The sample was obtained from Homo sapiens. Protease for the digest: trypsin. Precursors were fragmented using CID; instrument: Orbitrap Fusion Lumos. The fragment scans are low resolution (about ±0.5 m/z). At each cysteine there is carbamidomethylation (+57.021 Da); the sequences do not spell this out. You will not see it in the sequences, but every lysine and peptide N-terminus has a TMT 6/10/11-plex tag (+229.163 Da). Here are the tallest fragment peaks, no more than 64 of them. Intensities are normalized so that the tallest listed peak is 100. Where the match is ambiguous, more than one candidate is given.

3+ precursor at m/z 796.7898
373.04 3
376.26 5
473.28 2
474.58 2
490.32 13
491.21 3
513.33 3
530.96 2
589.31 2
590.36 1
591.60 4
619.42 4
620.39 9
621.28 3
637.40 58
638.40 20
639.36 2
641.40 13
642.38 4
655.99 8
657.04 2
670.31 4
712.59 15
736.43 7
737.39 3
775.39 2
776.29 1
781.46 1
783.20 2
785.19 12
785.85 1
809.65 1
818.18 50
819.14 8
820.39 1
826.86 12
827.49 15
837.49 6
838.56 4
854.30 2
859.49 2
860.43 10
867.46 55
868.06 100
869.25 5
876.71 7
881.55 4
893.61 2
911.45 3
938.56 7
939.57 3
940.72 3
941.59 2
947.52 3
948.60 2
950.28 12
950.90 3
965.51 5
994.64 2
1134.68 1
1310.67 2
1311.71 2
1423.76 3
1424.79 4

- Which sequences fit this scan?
  AVLQPSINEEIQTVFNK (prob. 0.99)

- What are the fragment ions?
  376.26: y1; 490.32: y2; 637.40: y3; 736.43: y4; 837.49: y5; 965.51: y6; 513.33: b3; 641.40: b4; 1310.67: b10; 655.99: b10++; 1423.76: b11; 712.59: b11++; 826.86: b13++; 876.71: b14++; 950.28: b15++; 619.42: y3-H2O; 620.39: y3-NH3; 947.52: y6-H2O; 818.18: b13-H2O++; 867.46: b14-H2O++; 491.21: y2 isotope; 621.28: y3-NH3 isotope; 638.40: y3 isotope; 642.38: b4 isotope; 737.39: y4 isotope; 1311.71: b10 isotope

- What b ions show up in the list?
  b3, b4, b10, b11, b13, b14 and b15.

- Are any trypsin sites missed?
  It has none.